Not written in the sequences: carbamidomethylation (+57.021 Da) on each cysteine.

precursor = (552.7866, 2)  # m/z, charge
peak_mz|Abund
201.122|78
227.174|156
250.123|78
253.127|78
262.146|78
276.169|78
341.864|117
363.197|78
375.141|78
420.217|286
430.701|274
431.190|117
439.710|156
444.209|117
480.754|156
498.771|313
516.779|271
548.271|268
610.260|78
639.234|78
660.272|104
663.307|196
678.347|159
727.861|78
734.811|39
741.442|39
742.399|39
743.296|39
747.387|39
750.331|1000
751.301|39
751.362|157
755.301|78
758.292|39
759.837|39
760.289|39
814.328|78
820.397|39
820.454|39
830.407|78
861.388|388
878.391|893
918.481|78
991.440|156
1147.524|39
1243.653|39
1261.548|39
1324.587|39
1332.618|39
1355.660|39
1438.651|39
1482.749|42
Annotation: 262.146 = y2 | 363.197 = y3 | 420.217 = y4 | 548.271 = y5 | 663.307 = y6 | 750.331 = y7 | 878.391 = y8 | 227.174 = b2 | 431.190 = y8-NH3 2+ | 444.209 = internal LQSD
Ranking:
#1 LLQSDQGTSR (0.99)
Mods: none | Calculated mass: 1103.5571 Da | Precursor error: +1.4 ppm | Explained intensity: 45% | Backbone bonds with an ion: 7 of 9 | Observed mass: 1103.559 Da

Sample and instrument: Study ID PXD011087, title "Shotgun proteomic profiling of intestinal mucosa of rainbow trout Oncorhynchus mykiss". The sample under study is from Oncorhynchus mykiss. Protease used: trypsin. The data come from TripleTOF 5600.